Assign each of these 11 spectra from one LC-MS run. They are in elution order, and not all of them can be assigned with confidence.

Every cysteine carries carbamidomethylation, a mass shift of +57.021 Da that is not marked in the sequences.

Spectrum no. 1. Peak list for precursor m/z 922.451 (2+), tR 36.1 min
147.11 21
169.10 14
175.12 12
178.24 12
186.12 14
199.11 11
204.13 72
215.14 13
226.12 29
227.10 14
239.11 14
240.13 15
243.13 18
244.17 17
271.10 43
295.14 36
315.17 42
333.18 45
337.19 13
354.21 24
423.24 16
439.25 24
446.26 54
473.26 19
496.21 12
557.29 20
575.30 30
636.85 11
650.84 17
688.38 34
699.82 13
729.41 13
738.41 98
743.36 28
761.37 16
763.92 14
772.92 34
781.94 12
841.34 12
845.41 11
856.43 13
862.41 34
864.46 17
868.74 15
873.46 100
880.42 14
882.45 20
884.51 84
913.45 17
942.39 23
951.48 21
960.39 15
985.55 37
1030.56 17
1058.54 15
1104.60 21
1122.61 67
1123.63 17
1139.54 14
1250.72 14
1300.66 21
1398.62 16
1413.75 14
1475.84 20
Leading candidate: SNS[+79.9663]PQKHTPVLELEGK, probability 98%
Modified residues: phosphorylation on S3 | Calculated monoisotopic mass: 1842.8877 Da | Cleavages seen: 11 of 15 | Protein match: Adenylyl cyclase-associated protein 2 (Cap2, Q9CYT6) | Position in protein: 314-329
Explained peaks: {"147.11": "y1", "186.12": "y2-H2O", "199.11": "int. TP", "204.13": "y2", "215.14": "int. LE-CO", "226.12": "int. PQ", "239.11": "int. HT", "243.13": "int. LE", "271.10": "b3-H3PO4", "315.17": "y3-H2O", "333.18": "y3", "354.21": "int. PQK", "439.25": "int. PVLE", "446.26": "y4", "557.29": "y5-H2O", "575.30": "y5", "650.84": "b12-H3PO4++", "688.38": "y6", "699.82": "b12++", "729.41": "y13-H2O++", "738.41": "y13++", "761.37": "b7-H3PO4", "772.92": "y14-H3PO4++", "841.34": "b7-H2O", "862.41": "b8-H3PO4", "873.46": "prec-H3PO4++", "884.51": "y8", "913.45": "prec-H2O++", "942.39": "b8-H2O", "960.39": "b8", "985.55": "y9", "1058.54": "b10-H3PO4", "1104.60": "y10-H2O", "1122.61": "y10", "1250.72": "y11", "1300.66": "b12-H3PO4", "1398.62": "b12", "1413.75": "b13-H3PO4"}

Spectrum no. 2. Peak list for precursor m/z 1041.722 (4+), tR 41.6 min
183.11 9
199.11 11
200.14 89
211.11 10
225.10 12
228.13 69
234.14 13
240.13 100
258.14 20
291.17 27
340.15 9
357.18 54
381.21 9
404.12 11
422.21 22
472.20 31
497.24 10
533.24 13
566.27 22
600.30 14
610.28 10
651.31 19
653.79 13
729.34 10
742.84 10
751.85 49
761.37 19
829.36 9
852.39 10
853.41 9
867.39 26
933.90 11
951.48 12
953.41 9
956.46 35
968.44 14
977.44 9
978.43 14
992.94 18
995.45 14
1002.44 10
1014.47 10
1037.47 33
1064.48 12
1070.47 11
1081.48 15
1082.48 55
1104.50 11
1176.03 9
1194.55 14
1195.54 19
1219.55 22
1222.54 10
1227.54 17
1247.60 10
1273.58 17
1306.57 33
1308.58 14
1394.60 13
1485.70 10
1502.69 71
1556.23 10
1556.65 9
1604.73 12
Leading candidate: NIEKPTGTDPAGRDS[+79.9663]PIQSCQDLTPVSHSQSETQMGSK, probability 85%
Modified residues: phosphorylation on S15 | Calculated monoisotopic mass: 4162.8573 Da | Cleavages seen: 13 of 37 | Protein match: Netrin receptor DCC (Dcc, P70211) | Position in protein: 1164-1201
Explained peaks: {"199.11": "int. PT", "200.14": "a2", "211.11": "b2-NH3", "225.10": "int. SH", "228.13": "b2", "234.14": "y2", "240.13": "int. EK-H2O", "258.14": "int. EK", "291.17": "y3", "340.15": "b3-NH3", "357.18": "b3", "404.12": "int. CQD", "422.21": "y4", "472.20": "int. PTGTD", "497.24": "int. PAGRD", "533.24": "y5-NH3", "610.28": "y11++", "651.31": "y6", "653.79": "y12++", "742.84": "y14-H2O++", "751.85": "y14++", "761.37": "b15-H3PO4++", "867.39": "y8", "956.46": "b9", "977.44": "y9-H2O", "978.43": "y9-NH3", "995.45": "y9", "1014.47": "b19-NH3++", "1037.47": "prec-NH3++++", "1082.48": "y10", "1306.57": "y12", "1502.69": "y14"}

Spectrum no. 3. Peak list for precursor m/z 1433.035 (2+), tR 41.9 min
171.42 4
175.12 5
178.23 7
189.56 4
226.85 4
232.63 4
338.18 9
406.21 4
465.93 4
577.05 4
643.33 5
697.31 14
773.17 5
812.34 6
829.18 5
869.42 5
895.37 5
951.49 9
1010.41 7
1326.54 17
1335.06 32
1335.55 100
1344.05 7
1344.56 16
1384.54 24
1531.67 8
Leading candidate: GLMAGGRPEGQYS[+79.9663]EDEDT[+79.9663]DTEEYR, probability 55%; GLMAGGRPEGQY[+79.9663]SEDEDT[+79.9663]DTEEYR, probability 30%
Protein match: Chaperone Ric-8A (Ric8a, Q3TIR3) | Position in protein: 423-446
Explained peaks for the leading candidate: {"175.12": "y1", "338.18": "y2", "643.33": "b7", "697.31": "y5", "812.34": "y6", "869.42": "b9", "895.37": "y7-H3PO4", "1010.41": "y8-H3PO4"}

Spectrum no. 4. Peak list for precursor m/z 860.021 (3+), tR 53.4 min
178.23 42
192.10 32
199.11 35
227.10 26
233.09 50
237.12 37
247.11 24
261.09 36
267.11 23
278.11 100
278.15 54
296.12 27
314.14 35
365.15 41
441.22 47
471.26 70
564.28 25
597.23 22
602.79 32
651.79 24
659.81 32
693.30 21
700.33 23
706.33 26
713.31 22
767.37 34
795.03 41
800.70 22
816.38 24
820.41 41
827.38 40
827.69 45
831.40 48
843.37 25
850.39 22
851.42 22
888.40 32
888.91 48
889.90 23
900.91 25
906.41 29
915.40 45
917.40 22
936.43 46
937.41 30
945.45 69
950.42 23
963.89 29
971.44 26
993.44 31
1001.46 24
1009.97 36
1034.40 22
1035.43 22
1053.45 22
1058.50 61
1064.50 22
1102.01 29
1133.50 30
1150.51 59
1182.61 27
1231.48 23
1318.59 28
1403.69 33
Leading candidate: YT[+79.9663]MSRSLDGAS[+79.9663]VSENHEIYMK, probability 60%; YTMS[+79.9663]RSLDGAS[+79.9663]VSENHEIYMK, probability 15%; YTMSRS[+79.9663]LDGAS[+79.9663]VSENHEIYMK, probability 15%
Explained peaks for the leading candidate: {"247.11": "b2-H3PO4", "278.15": "y2", "441.22": "y3", "659.81": "y11-H3PO4++", "820.41": "y6", "936.43": "b8-H3PO4", "963.89": "b17-H3PO4++", "993.44": "b9-H3PO4", "1034.40": "b8", "1133.50": "y9-NH3", "1150.51": "y9", "1231.48": "b11-H3PO4", "1318.59": "y11-H3PO4"}

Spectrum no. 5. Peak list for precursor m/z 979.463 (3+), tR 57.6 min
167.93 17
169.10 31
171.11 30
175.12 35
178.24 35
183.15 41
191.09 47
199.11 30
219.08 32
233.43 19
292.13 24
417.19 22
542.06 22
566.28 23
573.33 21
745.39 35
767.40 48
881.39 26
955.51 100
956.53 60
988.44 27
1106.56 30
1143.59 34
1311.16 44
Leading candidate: M[+15.9949]APTPIPTRS[+79.9663]PSDSSTASTPIAEQIER, probability 40%; M[+15.9949]APTPIPTRSPSDSS[+79.9663]TASTPIAEQIER, probability 10%; M[+15.9949]APTPIPTRSPSDS[+79.9663]STASTPIAEQIER, probability 10%; M[+15.9949]APTPIPTRSPS[+79.9663]DSSTASTPIAEQIER, probability 10%
Explained peaks for the leading candidate: {"169.10": "int. AP", "171.11": "int. PT-CO", "175.12": "y1", "191.09": "a2", "199.11": "int. PT", "219.08": "b2", "417.19": "b4", "745.39": "y6", "955.51": "y8", "1106.56": "y21-H3PO4++", "1143.59": "y10"}

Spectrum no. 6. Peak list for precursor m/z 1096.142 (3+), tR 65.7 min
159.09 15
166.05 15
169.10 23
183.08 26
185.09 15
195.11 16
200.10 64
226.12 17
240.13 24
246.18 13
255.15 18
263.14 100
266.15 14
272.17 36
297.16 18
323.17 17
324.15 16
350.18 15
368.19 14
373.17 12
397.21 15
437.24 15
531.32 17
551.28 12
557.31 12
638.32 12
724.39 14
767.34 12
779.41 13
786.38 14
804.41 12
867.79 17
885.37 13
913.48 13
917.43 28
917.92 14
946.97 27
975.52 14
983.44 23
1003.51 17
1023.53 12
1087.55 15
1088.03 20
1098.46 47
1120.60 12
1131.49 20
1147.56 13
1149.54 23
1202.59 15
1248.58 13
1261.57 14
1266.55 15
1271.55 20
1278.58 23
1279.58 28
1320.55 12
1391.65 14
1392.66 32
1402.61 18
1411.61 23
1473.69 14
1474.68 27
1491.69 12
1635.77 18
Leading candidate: AQPAPPELNSESEDYSPSSSETVRS[+79.9663]PNSPF, probability 65%; AQPAPPELNSESEDYSPSSSETVRSPNS[+79.9663]PF, probability 5%; AQPAPPELNSESEDYSPSSS[+79.9663]ETVRSPNSPF, probability 5%
Explained peaks for the leading candidate: {"183.08": "b2-NH3", "200.10": "b2", "263.14": "y2", "266.15": "int. PAP", "297.16": "b3", "324.15": "int. PPE", "350.18": "y3", "368.19": "b4", "437.24": "int. PPEL", "551.28": "int. PPELN", "638.32": "int. PPELNS", "786.38": "y7-H3PO4", "983.44": "y8", "1202.59": "y11-H3PO4", "1271.55": "b24-NH3++", "1411.61": "y25++", "1473.69": "y14-H3PO4"}

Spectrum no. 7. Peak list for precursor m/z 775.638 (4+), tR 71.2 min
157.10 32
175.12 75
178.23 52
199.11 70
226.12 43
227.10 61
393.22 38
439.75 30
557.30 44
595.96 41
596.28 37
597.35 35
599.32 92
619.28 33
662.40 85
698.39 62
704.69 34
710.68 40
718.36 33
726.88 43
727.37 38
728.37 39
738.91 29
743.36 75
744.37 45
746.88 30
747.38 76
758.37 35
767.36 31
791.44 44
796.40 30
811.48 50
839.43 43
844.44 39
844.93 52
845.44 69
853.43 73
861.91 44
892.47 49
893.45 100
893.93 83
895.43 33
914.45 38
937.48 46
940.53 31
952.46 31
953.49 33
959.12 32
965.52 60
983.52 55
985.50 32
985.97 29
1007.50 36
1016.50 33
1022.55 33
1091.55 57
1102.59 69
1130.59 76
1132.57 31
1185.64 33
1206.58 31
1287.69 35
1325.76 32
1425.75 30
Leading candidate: LRPQSVQSSFPSPPS[+79.9663]PSSDVQLTTLAHR, probability 60%; LRPQSVQSSFPSPPSPS[+79.9663]SDVQLTTLAHR, probability 15%; LRPQSVQSSFPSPPSPSS[+79.9663]DVQLTTLAHR, probability 10%
Protein match: Lipid droplet-regulating VLDL assembly factor AUP1 (Aup1, P70295) | Position in protein: 276-303
Explained peaks for the leading candidate: {"175.12": "y1", "439.75": "b8-H2O++", "557.30": "b10-NH3++", "595.96": "y16+++", "597.35": "y5", "698.39": "y6", "747.38": "y14-H3PO4++", "791.44": "b7-H2O", "811.48": "y7", "844.44": "y16-H3PO4++", "893.45": "y16++", "965.52": "b9-H2O", "983.52": "b9", "1130.59": "b10"}

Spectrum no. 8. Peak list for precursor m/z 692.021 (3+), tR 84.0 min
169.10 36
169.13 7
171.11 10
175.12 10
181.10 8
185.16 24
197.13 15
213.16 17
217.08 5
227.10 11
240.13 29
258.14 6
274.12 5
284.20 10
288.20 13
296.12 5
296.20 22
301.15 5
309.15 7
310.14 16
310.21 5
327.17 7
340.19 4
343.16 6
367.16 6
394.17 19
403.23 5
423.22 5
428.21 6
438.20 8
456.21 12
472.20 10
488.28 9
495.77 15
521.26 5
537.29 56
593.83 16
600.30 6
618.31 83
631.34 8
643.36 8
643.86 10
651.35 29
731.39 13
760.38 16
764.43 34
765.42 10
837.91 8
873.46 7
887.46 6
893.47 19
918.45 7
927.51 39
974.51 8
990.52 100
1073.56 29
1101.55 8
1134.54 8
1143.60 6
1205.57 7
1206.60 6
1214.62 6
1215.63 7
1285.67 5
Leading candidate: AVLLASDAQACTLEEVVER, probability 90%
Modified residues: only the fixed ones | Calculated monoisotopic mass: 2073.0412 Da | Cleavages seen: 10 of 18 | Protein match: Inverted formin-2 (Inf2, Q0GNC1) | Position in protein: 322-340
Explained peaks: {"171.11": "b2", "175.12": "y1", "284.20": "b3", "403.23": "y3", "631.34": "y5", "760.38": "y6", "873.46": "y7", "974.51": "y8", "1134.54": "y9", "1205.57": "y10"}

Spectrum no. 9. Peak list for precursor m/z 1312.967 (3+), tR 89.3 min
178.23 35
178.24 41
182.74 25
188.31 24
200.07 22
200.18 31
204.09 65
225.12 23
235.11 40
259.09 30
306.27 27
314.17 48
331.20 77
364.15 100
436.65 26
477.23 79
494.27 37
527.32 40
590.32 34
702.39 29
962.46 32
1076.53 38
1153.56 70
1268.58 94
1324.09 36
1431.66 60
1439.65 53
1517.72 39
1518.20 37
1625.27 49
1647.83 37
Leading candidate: YAELLVSQGVVNQPEYEEEISKYDKICEEAFTR, probability 90%
Modified residues: only the fixed ones | Calculated monoisotopic mass: 3935.8775 Da | Cleavages seen: 8 of 32 | Protein match: 2-oxoglutarate dehydrogenase complex component E1 (Ogdh, Q60597) | Position in protein: 540-572
Explained peaks: {"235.11": "b2", "314.17": "int. AEL", "364.15": "b3", "477.23": "b4", "494.27": "y4", "590.32": "b5", "1153.56": "y9", "1268.58": "y10", "1324.09": "y21-NH3++", "1431.66": "y11"}

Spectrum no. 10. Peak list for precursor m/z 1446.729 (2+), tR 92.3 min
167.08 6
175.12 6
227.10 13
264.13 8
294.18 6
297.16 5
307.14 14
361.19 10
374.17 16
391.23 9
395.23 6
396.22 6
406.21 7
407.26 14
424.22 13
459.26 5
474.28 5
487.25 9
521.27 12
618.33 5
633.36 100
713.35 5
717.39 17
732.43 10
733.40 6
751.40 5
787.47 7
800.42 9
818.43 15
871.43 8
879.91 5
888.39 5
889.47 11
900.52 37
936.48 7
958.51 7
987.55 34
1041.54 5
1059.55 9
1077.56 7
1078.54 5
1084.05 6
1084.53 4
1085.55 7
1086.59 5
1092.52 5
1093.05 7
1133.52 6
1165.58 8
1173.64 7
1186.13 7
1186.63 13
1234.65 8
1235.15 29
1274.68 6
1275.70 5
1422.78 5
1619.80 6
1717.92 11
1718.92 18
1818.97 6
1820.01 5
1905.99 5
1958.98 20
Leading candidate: VSAS[+79.9663]PPPVTASTPAQFTSVSPAVPEFLK, probability 85%; VS[+79.9663]ASPPPVTASTPAQFTSVSPAVPEFLK, probability 10%
Modified residues: phosphorylation on S4 | Calculated monoisotopic mass: 2891.4358 Da | Cleavages seen: 12 of 27 | Protein match: Myocardin-related transcription factor B (Mrtfb, P59759) | Position in protein: 206-233
Explained peaks for the leading candidate: {"227.10": "int. PE", "294.18": "int. PPV", "297.16": "int. PAQ", "374.17": "int. PEF", "391.23": "int. PPPV", "395.23": "int. PPVT", "407.26": "y3", "424.22": "b5-H3PO4", "487.25": "int. PEFL", "521.27": "b6-H3PO4", "618.33": "b7-H3PO4", "633.36": "y5", "717.39": "b8-H3PO4", "732.43": "y6", "818.43": "b9-H3PO4", "889.47": "b10-H3PO4", "900.52": "y8", "987.55": "y9", "1077.56": "b12-H3PO4", "1173.64": "y11", "1186.13": "y23++", "1186.63": "y23++ isotope", "1234.65": "y24++", "1274.68": "y12", "1717.92": "y16", "1718.92": "y16 isotope", "1818.97": "y17", "1905.99": "y18"}

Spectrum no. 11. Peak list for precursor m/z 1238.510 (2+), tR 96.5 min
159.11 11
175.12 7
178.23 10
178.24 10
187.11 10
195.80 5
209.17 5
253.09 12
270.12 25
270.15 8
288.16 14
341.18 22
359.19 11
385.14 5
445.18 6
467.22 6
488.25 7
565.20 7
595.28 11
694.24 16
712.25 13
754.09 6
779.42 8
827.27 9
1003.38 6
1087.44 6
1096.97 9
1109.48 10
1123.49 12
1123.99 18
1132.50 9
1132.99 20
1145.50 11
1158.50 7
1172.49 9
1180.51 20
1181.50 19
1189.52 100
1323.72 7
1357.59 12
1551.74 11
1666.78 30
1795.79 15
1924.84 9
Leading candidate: SVTAFFNWLREAEDEES[+79.9663]DHN, probability 90%
Modified residues: phosphorylation on S17 | Calculated monoisotopic mass: 2475.0016 Da | Cleavages seen: 9 of 19 | Protein match: Eukaryotic translation initiation factor 4 gamma 1 (Eif4g1, Q6NZJ6) | Position in protein: 1581-1600
Explained peaks: {"159.11": "a2", "187.11": "b2", "253.09": "y2-NH3", "270.12": "y2", "270.15": "b3-H2O", "288.16": "b3", "341.18": "b4-H2O", "359.19": "b4", "385.14": "y3", "488.25": "b5-H2O", "712.25": "y6-H3PO4", "827.27": "y7-H3PO4", "1123.49": "b19-H3PO4++", "1123.99": "b19-H3PO4++ isotope", "1172.49": "b19++", "1189.52": "prec-H3PO4++", "1551.74": "b13", "1666.78": "b14", "1924.84": "b16"}

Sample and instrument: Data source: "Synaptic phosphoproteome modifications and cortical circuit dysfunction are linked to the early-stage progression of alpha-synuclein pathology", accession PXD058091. Sample from Mus musculus. Sample details: strain: C57; material: sensorimotor cortex homogenate; treatment: alpha-synuclein preformed fibrils; time: 3 months post-injection; extract: phosphopeptide enrichment (PolyMAC). Enzyme: trypsin. Acquired on Orbitrap Fusion Lumos with HCD.